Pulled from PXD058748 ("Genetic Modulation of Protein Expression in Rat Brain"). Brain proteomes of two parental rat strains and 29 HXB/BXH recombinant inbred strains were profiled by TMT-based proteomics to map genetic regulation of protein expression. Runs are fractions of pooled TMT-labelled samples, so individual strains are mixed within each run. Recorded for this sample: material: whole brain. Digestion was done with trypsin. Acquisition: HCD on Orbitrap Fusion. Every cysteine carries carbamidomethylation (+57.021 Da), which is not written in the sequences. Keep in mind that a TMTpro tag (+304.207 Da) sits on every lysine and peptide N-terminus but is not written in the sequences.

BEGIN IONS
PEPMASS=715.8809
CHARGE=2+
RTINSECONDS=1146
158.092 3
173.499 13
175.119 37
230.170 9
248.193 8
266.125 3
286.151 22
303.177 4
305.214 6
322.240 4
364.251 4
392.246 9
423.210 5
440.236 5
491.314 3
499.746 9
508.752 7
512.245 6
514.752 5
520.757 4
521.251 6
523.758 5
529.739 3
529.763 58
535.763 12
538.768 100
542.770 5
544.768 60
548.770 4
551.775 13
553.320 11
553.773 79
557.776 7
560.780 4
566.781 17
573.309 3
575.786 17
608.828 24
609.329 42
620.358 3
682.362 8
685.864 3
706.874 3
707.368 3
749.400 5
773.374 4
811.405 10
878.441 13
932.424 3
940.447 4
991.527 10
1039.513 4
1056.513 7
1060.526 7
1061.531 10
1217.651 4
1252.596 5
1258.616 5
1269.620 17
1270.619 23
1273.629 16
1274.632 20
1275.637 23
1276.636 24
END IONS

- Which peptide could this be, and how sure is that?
  1. SVEEELHQR	secure, 99%

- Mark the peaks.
  175.119 y1
286.151 y2-NH3
878.441 b5
553.320 y4
991.527 b6
811.405 y6
392.246 b1
682.362 y5
305.214 cleaved tag
423.210 y3-NH3
749.400 b4
440.236 y3
940.447 y7
303.177 y2
364.251 a1
1039.513 y8
707.368 parent-NH3²⁺
620.358 b3
158.092 y1-NH3
706.874 parent-H2O²⁺
491.314 b2

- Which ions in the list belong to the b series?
  b1, b2, b3, b4, b5 and b6.

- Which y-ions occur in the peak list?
  y1, y2, y3, y4, y5, y6, y7 and y8.